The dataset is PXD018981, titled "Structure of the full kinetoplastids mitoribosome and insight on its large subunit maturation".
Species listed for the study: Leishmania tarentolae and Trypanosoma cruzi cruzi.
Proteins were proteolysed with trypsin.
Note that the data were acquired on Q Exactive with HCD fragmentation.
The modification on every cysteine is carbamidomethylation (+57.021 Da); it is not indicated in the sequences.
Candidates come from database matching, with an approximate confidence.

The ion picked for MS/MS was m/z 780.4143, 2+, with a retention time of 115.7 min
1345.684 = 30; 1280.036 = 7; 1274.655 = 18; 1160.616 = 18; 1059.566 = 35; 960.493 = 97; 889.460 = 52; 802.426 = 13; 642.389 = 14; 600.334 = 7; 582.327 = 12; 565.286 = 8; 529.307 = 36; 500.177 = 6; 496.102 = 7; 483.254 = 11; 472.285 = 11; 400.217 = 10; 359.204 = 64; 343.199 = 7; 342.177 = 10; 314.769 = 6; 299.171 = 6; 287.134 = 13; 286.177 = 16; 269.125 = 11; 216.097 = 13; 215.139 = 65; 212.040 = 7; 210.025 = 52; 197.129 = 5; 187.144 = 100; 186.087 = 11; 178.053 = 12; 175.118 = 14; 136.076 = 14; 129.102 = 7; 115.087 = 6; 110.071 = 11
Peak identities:
* 175.118 = y(1)
* 186.087 = internal AN
* 187.144 = a(2)
* 197.129 = b(2)-H2O
* 215.139 = b(2)
* 216.097 = internal NT
* 269.125 = internal ANT-H2O
* 286.177 = b(3)
* 287.134 = internal ANT
* 299.171 = internal LAN
* 342.177 = y(3)-NH3
* 359.204 = y(3)
* 400.217 = b(4)
* 472.285 = y(4)
* 483.254 = b(5)-H2O
* 529.307 = y(5)
* 582.327 = b(6)-H2O
* 600.334 = b(6)
* 642.389 = y(6)
* 802.426 = y(7)
* 889.460 = y(8)
* 960.493 = y(9)
* 1059.566 = y(10)
* 1160.616 = y(11)
* 1274.655 = y(12)
* 1345.684 = y(13)
Peptide: TLANTVASCIGLPSR
Match probability: 0.99
Chemical formula: C65H114N20O22S
Monoisotopic mass: 1558.8137 Da
Error: +0.2 ppm
Measured neutral mass: 1558.814 Da
Order taken from the database: T1-L2, P13-S14